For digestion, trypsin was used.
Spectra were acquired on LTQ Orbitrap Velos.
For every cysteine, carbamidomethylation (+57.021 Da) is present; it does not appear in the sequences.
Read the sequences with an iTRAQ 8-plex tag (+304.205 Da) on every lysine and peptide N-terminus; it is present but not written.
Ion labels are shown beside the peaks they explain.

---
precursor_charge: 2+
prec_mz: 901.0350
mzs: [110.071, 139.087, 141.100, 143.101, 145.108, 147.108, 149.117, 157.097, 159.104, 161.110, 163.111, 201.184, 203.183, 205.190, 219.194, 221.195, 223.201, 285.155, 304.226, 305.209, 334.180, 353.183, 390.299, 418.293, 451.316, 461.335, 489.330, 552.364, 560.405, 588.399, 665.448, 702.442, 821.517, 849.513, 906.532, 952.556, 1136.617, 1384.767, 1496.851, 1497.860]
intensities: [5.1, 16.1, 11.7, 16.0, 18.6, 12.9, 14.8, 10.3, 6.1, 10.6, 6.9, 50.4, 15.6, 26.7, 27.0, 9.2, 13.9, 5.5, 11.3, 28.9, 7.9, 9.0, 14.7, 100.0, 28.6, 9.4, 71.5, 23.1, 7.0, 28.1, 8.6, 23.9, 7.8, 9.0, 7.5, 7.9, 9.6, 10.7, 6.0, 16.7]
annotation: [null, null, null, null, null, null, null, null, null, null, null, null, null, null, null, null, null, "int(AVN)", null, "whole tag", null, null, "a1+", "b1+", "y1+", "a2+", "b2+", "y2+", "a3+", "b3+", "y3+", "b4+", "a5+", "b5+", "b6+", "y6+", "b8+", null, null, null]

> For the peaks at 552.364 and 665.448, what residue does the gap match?
Observed 113.084, residue mass 113.084, matched to leucine or isoleucine (L/I).

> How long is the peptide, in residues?
The peptide is 11 residues long.

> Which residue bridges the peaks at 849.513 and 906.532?
The observed gap, 57.019, agrees with the residue mass of glycine (G), 57.021.

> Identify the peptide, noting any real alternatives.
LAVNFGTEITK
Estimated confidence: 99%

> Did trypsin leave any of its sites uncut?
No.

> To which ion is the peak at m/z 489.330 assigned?
The signal at m/z 489.330 is annotated b2+: the first 2 residues (LA), charge 1+.

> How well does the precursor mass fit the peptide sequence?
The error is -2.9 ppm relative to the theoretical m/z of 901.0376.